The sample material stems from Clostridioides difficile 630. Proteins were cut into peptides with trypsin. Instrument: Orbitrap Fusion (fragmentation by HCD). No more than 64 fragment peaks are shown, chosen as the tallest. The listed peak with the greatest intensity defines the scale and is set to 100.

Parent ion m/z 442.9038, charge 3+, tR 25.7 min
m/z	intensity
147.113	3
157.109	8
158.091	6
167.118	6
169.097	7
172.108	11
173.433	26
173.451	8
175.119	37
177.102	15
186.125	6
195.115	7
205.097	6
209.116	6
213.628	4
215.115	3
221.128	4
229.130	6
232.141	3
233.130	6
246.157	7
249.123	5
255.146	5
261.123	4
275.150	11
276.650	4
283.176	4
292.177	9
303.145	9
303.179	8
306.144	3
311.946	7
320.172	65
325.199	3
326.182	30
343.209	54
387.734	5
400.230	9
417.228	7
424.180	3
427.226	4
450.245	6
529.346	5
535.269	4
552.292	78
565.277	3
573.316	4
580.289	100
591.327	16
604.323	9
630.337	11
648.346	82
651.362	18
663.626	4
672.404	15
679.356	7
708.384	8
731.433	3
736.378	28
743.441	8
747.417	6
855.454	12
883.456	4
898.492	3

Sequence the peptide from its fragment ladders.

The precursor's neutral mass is 1325.690 Da, given m/z 442.9038 and charge 3+.

y series read C-terminus first; origin at water plus a proton (19.018):
y1 175.119: +156.101 = R
y2 246.157: +71.038 = A
y3 343.209: +97.052 = P
y5 591.327: +248.118 = a gap consistent with F + T
y6 648.346: +57.019 = G
y7 747.417: +99.071 = V
Beyond the last y ion, up to the whole peptide (MH+): 579.28 = an unassigned stretch

b ions, from the N-terminus, starting at a proton (1.007):
b2 320.172: +319.165 = a gap consistent with R + Y
b3 417.228: +97.056 = P
b4 580.289: +163.061 = Y
b5 679.356: +99.067 = V
b6 736.378: +57.022 = G

Partial sequence: {319.165}PYVG{248.118}PAR.

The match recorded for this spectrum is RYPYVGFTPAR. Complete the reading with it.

319.165 Da is RY, whose residues add up to 319.164.
248.118 Da is FT, whose residues add up to 248.116.
Peptide mass: 1325.688 Da (calculated).

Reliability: near certain
Annotated peaks:
b4: 580.289
y6: 648.346
a4: 552.292
b2: 320.172
y3: 343.209
y1: 175.119
y3-17: 326.182
b6: 736.378
a5: 651.362
y5: 591.327
GF-28 internal: 177.102
y3^2: 172.108
y6-18: 630.337
b2-17: 303.145
a2: 292.177
y1-18: 157.109
a6: 708.384
b5: 679.356
PA internal: 169.097
b3: 417.228
y2: 246.157
YP-28 internal: 233.130
y2-17: 229.130
GF internal: 205.097
y7: 747.417
b3^2: 209.116
y1-17: 158.091
FT internal: 249.123
y4-17: 427.226
y5-18: 573.316
YP internal: 261.123
FT-28 internal: 221.128
y4-18^2: 213.628
y3-18: 325.199
GFT internal: 306.144